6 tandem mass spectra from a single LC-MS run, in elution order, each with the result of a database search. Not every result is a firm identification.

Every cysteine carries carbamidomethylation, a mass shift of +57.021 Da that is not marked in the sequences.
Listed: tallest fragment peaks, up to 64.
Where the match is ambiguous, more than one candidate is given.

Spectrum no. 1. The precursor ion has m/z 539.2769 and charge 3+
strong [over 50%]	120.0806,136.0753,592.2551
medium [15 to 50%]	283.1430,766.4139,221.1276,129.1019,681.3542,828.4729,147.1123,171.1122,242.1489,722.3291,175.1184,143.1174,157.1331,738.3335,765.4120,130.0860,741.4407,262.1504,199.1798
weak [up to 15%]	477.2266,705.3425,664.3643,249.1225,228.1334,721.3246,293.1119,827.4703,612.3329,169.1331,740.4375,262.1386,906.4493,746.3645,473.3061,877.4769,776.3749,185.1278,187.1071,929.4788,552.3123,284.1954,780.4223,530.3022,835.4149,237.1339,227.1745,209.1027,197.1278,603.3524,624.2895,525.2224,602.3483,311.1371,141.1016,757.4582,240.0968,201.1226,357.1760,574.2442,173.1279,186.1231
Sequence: LLQQEVEAIN[+0.9840]GSADK (very strong, 99%)
Theoretical neutral mass: 1614.8101 Da
Error: -0.7 ppm
Matched intensity: 21%
Bond coverage: 8 of 14
Precursor neutral mass: 1614.809 Da
Peaks accounted for:
147.11,y1
262.14,y2
477.23,y5
592.26,y6
705.34,y7
776.37,y8
227.17,b2
612.33,b5
129.10,y1-H2O
130.09,y1-NH3
574.24,y6-H2O
199.18,a2

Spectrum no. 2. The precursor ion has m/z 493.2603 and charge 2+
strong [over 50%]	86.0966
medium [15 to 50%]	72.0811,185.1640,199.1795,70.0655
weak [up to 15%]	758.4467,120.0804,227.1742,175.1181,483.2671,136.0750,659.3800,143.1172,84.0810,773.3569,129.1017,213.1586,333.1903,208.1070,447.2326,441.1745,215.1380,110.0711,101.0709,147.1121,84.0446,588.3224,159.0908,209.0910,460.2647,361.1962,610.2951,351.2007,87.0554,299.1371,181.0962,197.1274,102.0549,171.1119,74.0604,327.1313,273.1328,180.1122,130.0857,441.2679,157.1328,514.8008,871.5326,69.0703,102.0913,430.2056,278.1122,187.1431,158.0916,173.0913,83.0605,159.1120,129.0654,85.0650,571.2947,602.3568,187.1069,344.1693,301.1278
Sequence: VIYYNWK (moderate, 80%) or none of these (very weak, 20%)
Precursor neutral mass: 984.506 Da
Peaks accounted for:
147.11,y1
333.19,y2
447.23,y3
610.30,y4
773.36,y5
213.16,b2
129.10,y1-H2O
130.09,y1-NH3
430.21,y3-NH3
185.16,a2
273.13,int(NW-CO)
278.11,int(YN)
299.14,int(YY-CO)
301.13,int(NW)
327.13,int(YY)
441.17,int(YYN)
72.08,imm(V)
84.08,imm(K-NH3)
86.10,imm(L/I)
87.06,imm(N)
136.08,imm(Y)
159.09,imm(W)

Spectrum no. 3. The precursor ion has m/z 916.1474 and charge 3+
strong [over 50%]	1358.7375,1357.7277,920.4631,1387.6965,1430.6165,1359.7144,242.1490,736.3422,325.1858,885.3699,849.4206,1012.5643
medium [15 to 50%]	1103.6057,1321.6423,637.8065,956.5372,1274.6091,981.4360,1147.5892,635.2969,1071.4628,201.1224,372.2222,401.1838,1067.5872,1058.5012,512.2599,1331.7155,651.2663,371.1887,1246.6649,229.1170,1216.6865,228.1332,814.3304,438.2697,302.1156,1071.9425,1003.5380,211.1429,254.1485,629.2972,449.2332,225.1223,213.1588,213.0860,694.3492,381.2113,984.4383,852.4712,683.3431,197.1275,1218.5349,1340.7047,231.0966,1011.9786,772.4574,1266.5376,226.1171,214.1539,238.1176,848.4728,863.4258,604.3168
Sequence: IQEYLDRQNNIPLNIAITGETGSGK isolated at M+2 (strong, 90%)
Theoretical neutral mass: 2743.4141 Da
Matched intensity: 43%
Bond coverage: 10 of 24
Precursor neutral mass: 2745.420 Da (M+2 peak)
Peaks accounted for:
449.23,y5
225.12,y5^2+
635.30,y7
736.34,y8
849.42,y9
920.46,y10
1147.59,y12
1357.73,y14
242.15,b2
371.19,b3
1274.61,b10
637.81,b10^2+
1387.70,b11
694.35,b11^2+
1340.70,y14-NH3
629.30,b10-NH3^2+
214.15,a2
325.19,int(NIP)
438.27,int(NIPL)
1358.74,y14 M+1

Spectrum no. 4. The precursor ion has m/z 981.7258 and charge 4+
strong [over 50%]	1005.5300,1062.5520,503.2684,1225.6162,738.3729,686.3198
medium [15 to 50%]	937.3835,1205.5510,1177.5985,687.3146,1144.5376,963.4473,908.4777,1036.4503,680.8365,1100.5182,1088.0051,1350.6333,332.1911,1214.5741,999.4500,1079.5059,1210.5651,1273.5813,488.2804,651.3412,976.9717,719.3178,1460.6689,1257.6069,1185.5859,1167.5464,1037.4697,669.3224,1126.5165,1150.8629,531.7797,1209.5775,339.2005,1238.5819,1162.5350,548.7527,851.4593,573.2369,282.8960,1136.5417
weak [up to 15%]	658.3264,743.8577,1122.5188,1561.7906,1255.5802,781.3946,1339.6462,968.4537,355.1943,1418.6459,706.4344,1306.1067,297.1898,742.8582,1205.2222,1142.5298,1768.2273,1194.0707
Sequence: YNGTHIPESPLQFYVN[+0.9840]HASSPSVTAYGPGLSYGVANK (strong, 85%) or none of these (very weak, 15%)
Theoretical neutral mass: 3922.8802 Da
Error: -1.6 ppm
Matched intensity: 52%
Bond coverage: 17 of 36
Precursor neutral mass: 3922.874 Da
Peaks accounted for:
332.19,y3
488.28,y5
651.34,y6
738.37,y7
851.46,y8
908.48,y9
1005.53,y10
503.27,y10^2+
1062.55,y11
531.78,y11^2+
1225.62,y12
573.24,b5
686.32,b6
999.45,b9
548.75,b10^2+
1209.58,b11
669.32,b12^2+
742.86,b13^2+
1122.52,b20^2+
1162.54,b21-NH3^2+
1205.55,b22-H2O^2+
1255.58,b23-NH3^2+
1306.11,b24-NH3^2+
658.33,a6
339.20,int(PLQ)
355.19,int(PGLS)

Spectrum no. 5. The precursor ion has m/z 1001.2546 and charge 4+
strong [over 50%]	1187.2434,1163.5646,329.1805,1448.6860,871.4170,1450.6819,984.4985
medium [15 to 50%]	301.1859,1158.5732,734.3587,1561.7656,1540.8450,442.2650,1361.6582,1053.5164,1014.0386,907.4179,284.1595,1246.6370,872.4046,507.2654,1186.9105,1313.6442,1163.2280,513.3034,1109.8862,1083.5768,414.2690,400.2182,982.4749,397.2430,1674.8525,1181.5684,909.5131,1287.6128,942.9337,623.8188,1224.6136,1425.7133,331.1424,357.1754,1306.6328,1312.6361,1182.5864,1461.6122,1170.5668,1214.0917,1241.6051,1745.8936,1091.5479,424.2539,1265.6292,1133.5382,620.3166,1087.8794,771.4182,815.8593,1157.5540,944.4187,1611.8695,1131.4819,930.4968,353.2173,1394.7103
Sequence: SGALLACGIVNSGVRNECDPALALLSDYVLHNSNIMR isolated at M+2 (strong, 90%)
Theoretical neutral mass: 3998.9765 Da
Matched intensity: 59%
Bond coverage: 16 of 36
Precursor neutral mass: 4000.989 Da (M+2 peak)
Peaks accounted for:
620.32,y5
734.36,y6
871.42,y7
984.50,y8
1083.58,y9
1246.64,y10
623.82,y10^2+
1361.66,y11
1448.69,y12
1561.77,y13
1674.85,y14
1745.89,y15
1014.04,y18^2+
1109.89,y30^3+
1163.23,y31^3+
1186.91,y32^3+
1224.61,y33^3+
329.18,b4
442.27,b5
513.30,b6
1163.56,b23^2+
424.25,b5-H2O
1182.59,b13-H2O
1450.68,b28-NH3^2+
301.19,a4
414.27,a5
331.14,int(CGI)
353.22,int(PALA)
1187.24,y32^3+ M+1

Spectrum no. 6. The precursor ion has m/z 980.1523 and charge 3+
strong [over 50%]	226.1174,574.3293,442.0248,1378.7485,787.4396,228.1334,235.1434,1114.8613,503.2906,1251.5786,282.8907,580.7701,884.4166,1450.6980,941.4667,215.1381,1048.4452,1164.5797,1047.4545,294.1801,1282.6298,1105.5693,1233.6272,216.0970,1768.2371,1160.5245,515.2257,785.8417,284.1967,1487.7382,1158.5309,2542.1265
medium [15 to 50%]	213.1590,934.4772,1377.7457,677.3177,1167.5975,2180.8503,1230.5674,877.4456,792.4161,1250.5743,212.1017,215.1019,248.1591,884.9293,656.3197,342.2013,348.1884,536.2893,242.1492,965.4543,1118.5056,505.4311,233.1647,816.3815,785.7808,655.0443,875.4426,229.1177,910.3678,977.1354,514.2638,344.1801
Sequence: CSRDELGASAILTISLDNSM[+15.9949]GGVATQVR isolated at M+1 (strong, 90%)
Theoretical neutral mass: 2936.4332 Da
Matched intensity: 29%
Bond coverage: 8 of 27
Precursor neutral mass: 2937.435 Da (M+1 peak)
Peaks accounted for:
503.29,y4
574.33,y5
787.44,y8
934.48,y9
1250.57,y12
1450.70,y14
1047.45,b10
1160.52,b11
580.77,b11^2+
1487.74,b14
1118.51,y11-NH3
515.23,b10-H2O^2+
216.10,int(GAS)
228.13,int(GVA)
242.15,int(LGA)
514.26,int(RDEL)
1251.58,y12 M+1

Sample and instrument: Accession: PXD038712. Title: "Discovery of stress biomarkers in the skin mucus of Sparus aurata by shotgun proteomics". Source species: Sparus aurata. Sample conditions: material: skin mucus; treatment: hypoxia. The digestion used trypsin. The instrument in this experiment was Q Exactive.